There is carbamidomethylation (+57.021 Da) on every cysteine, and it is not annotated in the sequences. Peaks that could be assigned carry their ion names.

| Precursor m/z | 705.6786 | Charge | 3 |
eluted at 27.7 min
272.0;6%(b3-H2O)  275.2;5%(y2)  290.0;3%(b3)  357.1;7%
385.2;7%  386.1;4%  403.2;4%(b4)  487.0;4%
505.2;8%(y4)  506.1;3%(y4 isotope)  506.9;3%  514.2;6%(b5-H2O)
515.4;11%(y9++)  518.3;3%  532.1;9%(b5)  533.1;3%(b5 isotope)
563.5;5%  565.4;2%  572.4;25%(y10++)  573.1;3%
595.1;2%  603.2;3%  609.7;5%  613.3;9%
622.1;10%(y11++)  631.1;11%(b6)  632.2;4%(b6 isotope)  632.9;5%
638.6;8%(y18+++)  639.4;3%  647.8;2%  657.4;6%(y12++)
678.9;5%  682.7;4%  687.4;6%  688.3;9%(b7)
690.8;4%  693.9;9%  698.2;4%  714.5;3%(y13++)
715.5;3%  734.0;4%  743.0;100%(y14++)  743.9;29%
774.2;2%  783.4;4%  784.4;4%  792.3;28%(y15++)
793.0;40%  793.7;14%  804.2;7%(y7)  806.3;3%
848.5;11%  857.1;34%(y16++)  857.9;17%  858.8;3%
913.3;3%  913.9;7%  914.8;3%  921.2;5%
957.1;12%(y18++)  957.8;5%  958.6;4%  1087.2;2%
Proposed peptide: SDSLEVGNAVNPKPSDN[Deamidated]DKK - 0.95
Monoisotopic mass: 2114.0128 Da | Error: +0.6 ppm | Order not shown by the fragments: S1-D2, P12-K13, P14-D16, N17-D18

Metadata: The digesting enzyme was trypsin. The fragments were produced by CID. The fragment scans are low resolution (about ±0.5 m/z).